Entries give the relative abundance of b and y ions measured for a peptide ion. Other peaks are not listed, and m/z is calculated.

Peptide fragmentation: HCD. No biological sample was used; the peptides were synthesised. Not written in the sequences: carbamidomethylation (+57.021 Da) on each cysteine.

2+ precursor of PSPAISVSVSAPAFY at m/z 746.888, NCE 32
  m/z 182.08 intensité 300 "y1"
  m/z 185.09 intensité 70 "b2"
  m/z 282.14 intensité 20 "b3"
  m/z 329.15 intensité 639 "y2"
  m/z 353.18 intensité 340 "b4"
  m/z 400.19 intensité 30 "y3"
  m/z 466.27 intensité 410 "b5"
  m/z 497.24 intensité 999 "y4"
  m/z 553.30 intensité 140 "b6"
  m/z 568.28 intensité 130 "y5"
  m/z 652.37 intensité 140 "b7"
  m/z 655.31 intensité 20 "y6"
  m/z 739.40 intensité 100 "b8"
  m/z 754.38 intensité 10 "y7"
  m/z 838.47 intensité 60 "b9"
  m/z 841.41 intensité 20 "y8"
  m/z 925.50 intensité 60 "b10"
  m/z 996.54 intensité 110 "b11"
  m/z 1164.63 intensité 120 "b13"
  m/z 1311.69 intensité 10 "b14"

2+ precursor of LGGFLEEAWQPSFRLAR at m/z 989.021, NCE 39
  m/z 171.11 intensité 343 "b2"
  m/z 175.12 intensité 999 "y1"
  m/z 228.13 intensité 848 "b3"
  m/z 246.16 intensité 141 "y2"
  m/z 359.24 intensité 222 "y3"
  m/z 375.20 intensité 414 "b4"
  m/z 580.82 intensité 91 "y9 2+"
  m/z 616.34 intensité 414 "y10 2+"
  m/z 617.33 intensité 131 "b6"
  m/z 662.41 intensité 50 "y5"
  m/z 680.86 intensité 192 "y11 2+"
  m/z 745.38 intensité 71 "y12 2+"
  m/z 801.92 intensité 71 "y13 2+"
  m/z 817.41 intensité 81 "b8"
  m/z 846.49 intensité 363 "y7"
  m/z 875.46 intensité 50 "y14 2+"
  m/z 932.48 intensité 61 "y16 2+"
  m/z 974.55 intensité 131 "y8"
  m/z 1131.55 intensité 101 "b10"
  m/z 1160.63 intensité 131 "y9"
  m/z 1231.67 intensité 81 "y10"
  m/z 1489.75 intensité 61 "y12"

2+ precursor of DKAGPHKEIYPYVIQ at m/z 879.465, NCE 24
  m/z 147.08 intensité 110 "y1"
  m/z 260.16 intensité 230 "y2"
  m/z 315.17 intensité 10 "b3"
  m/z 359.23 intensité 30 "y3"
  m/z 570.30 intensité 20 "b10 2+"
  m/z 606.30 intensité 20 "b6"
  m/z 618.82 intensité 20 "b11 2+"
  m/z 619.34 intensité 180 "y5"
  m/z 700.35 intensité 160 "b12 2+"
  m/z 734.39 intensité 30 "b7"
  m/z 749.89 intensité 979 "b13 2+"
  m/z 757.90 intensité 30 "y13 2+"
  m/z 782.41 intensité 60 "y6"
  m/z 806.43 intensité 999 "b14 2+"
  m/z 821.95 intensité 30 "y14 2+"
  m/z 976.52 intensité 70 "b9"
  m/z 1024.54 intensité 10 "y8"
  m/z 1139.58 intensité 230 "b10"
  m/z 1399.70 intensité 60 "b12"
  m/z 1498.77 intensité 160 "b13"
  m/z 1611.85 intensité 40 "b14"

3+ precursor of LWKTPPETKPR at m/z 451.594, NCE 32
  m/z 175.12 intensité 30 "y1"
  m/z 251.16 intensité 60 "y4 2+"
  m/z 272.17 intensité 310 "y2"
  m/z 300.17 intensité 80 "b2"
  m/z 313.69 intensité 10 "b5 2+"
  m/z 364.21 intensité 220 "y6 2+"
  m/z 400.27 intensité 50 "y3"
  m/z 412.73 intensité 999 "y7 2+"
  m/z 463.26 intensité 130 "y8 2+"
  m/z 501.31 intensité 160 "y4"
  m/z 527.31 intensité 80 "y9 2+"
  m/z 529.31 intensité 30 "b4"
  m/z 620.35 intensité 20 "y10 2+"
  m/z 630.36 intensité 90 "y5"
  m/z 727.41 intensité 270 "y6"
  m/z 824.46 intensité 270 "y7"
  m/z 925.51 intensité 100 "y8"

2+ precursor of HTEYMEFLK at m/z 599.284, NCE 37
  m/z 147.11 intensité 999 "y1"
  m/z 239.11 intensité 799 "b2"
  m/z 260.20 intensité 500 "y2"
  m/z 368.16 intensité 220 "b3"
  m/z 396.16 intensité 30 "b6 2+"
  m/z 407.27 intensité 380 "y3"
  m/z 531.22 intensité 440 "b4"
  m/z 536.31 intensité 150 "y4"
  m/z 662.26 intensité 360 "b5"
  m/z 667.35 intensité 120 "y5"
  m/z 791.30 intensité 689 "b6"
  m/z 830.41 intensité 100 "y6"
  m/z 938.37 intensité 180 "b7"
  m/z 959.45 intensité 100 "y7"
  m/z 1051.46 intensité 20 "b8"
  m/z 1060.50 intensité 160 "y8"

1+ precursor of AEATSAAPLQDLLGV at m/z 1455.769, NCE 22
  m/z 531.24 intensité 20 "b6"
  m/z 602.28 intensité 80 "b7"
  m/z 644.36 intensité 20 "y6"
  m/z 699.33 intensité 20 "b8"
  m/z 812.41 intensité 60 "b9"
  m/z 854.50 intensité 999 "y8"
  m/z 925.54 intensité 250 "y9"
  m/z 940.47 intensité 120 "b10"
  m/z 996.57 intensité 60 "y10"
  m/z 1055.50 intensité 110 "b11"
  m/z 1083.60 intensité 60 "y11"
  m/z 1168.58 intensité 270 "b12"
  m/z 1184.65 intensité 30 "y12"
  m/z 1255.69 intensité 50 "y13"
  m/z 1281.67 intensité 500 "b13"
  m/z 1338.69 intensité 140 "b14"

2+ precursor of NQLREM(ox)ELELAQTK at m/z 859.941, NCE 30
  m/z 147.11 intensité 333 "y1"
  m/z 248.16 intensité 999 "y2"
  m/z 376.22 intensité 444 "y3"
  m/z 447.26 intensité 555 "y4"
  m/z 560.34 intensité 333 "y5"
  m/z 580.27 intensité 666 "b9 2+"
  m/z 636.82 intensité 555 "b10 2+"
  m/z 672.33 intensité 222 "b11 2+"
  m/z 689.38 intensité 111 "y6"
  m/z 786.89 intensité 222 "b13 2+"
  m/z 1030.50 intensité 111 "b8"
  m/z 1159.54 intensité 666 "b9"
  m/z 1272.63 intensité 444 "b10"
  m/z 1343.66 intensité 777 "b11"
  m/z 1471.72 intensité 333 "b12"